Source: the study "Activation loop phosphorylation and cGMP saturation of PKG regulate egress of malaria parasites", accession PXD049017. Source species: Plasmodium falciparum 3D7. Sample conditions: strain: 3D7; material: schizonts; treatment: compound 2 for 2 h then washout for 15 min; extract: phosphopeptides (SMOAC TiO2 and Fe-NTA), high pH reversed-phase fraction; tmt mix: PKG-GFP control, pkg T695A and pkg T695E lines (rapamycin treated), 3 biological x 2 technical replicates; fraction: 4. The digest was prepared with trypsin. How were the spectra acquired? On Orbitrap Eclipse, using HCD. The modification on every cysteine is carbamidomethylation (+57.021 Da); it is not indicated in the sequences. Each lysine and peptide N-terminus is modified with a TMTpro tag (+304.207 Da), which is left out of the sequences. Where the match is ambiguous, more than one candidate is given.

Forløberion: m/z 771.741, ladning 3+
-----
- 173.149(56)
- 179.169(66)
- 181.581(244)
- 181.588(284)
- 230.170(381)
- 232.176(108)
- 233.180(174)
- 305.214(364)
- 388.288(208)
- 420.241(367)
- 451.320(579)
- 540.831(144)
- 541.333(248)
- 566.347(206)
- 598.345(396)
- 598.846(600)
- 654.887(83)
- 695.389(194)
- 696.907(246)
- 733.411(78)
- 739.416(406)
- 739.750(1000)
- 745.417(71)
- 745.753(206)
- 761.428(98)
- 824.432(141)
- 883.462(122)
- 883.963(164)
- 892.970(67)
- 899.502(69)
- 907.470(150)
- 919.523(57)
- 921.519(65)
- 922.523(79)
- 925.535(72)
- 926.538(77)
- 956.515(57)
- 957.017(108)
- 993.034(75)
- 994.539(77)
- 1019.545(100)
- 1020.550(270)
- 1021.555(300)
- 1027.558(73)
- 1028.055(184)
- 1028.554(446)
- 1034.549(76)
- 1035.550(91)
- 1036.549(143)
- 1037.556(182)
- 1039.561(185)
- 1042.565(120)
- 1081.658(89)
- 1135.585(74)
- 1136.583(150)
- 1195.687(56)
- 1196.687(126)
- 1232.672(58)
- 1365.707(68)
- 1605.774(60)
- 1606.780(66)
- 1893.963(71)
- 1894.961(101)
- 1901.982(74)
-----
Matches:
- DKLDDLT(ph)EEDK (99%)
Mods: phosphorylation on T7 | Monoisotopic mass: 2312.1970 Da | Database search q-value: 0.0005 | Protein match: DUF726-domain-containing protein (PF3D7_1205900, Q8I5Y6) | Taxon: Plasmodium falciparum | Residues whose order the peaks leave open: K2-D4
Assignments:
mz,ion
451.320,y1+
598.345,b5++
420.241,b1+
305.214,tag ion
1021.555,y6-H3PO4+ 13C
1020.550,y6-H3PO4+
566.347,y2+
695.389,y3+
907.470,y5-H3PO4+
540.831,b4++
824.432,y4+
1894.961,y10+ 13C
654.887,b6++
1135.585,y7-H3PO4+
1893.963,y10+
1195.687,b5+